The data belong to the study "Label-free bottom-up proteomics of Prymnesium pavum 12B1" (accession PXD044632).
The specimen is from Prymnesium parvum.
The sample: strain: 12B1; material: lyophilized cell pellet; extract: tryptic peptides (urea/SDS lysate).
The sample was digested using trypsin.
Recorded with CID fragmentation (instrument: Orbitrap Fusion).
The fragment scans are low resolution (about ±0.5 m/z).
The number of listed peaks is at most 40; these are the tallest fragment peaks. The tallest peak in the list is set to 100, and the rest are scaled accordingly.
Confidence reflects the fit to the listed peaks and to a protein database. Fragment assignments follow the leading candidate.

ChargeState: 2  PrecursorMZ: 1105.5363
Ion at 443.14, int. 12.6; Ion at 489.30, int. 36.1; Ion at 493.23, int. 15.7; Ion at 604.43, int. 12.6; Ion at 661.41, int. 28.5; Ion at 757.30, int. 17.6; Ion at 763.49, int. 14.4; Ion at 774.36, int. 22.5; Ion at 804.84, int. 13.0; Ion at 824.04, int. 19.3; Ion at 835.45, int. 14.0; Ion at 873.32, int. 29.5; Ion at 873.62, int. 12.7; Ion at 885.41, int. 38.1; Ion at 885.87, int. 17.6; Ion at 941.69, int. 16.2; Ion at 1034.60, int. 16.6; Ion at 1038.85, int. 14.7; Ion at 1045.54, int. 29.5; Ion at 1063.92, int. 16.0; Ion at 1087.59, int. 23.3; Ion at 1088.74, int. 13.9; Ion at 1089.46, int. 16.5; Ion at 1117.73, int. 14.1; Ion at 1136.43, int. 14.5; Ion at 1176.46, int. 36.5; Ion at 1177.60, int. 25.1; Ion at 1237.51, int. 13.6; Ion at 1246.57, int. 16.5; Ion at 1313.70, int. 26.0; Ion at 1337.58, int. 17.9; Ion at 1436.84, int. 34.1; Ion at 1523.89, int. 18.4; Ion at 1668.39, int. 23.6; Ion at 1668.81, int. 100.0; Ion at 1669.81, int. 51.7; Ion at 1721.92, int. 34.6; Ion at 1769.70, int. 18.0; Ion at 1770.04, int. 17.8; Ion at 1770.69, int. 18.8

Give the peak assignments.
489.30 y4
604.43 y5 +D
661.41 y6 +G
774.36 y7 +I
873.32 y8 +V
1045.54 y10 +GD
1176.46 y11 +M
1313.70 y12 +H
1668.81 y15 +PEE
1769.70 y16 +T
885.41 y16++
1034.60 b9
1337.58 b12 +MGD
1436.84 b13 +V
1721.92 b16 +IGD
757.30 y7-NH3
1177.60 y11 13C
1669.81 y15 13C

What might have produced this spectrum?
VEVITPEEHMGDVIGDINSR
Confidence: confident, 99%
Other possibilities: -

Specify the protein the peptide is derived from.
Elongation factor G, mitochondrial (AB1Y20_018952, A0AB34JSS2), residues 648 to 667.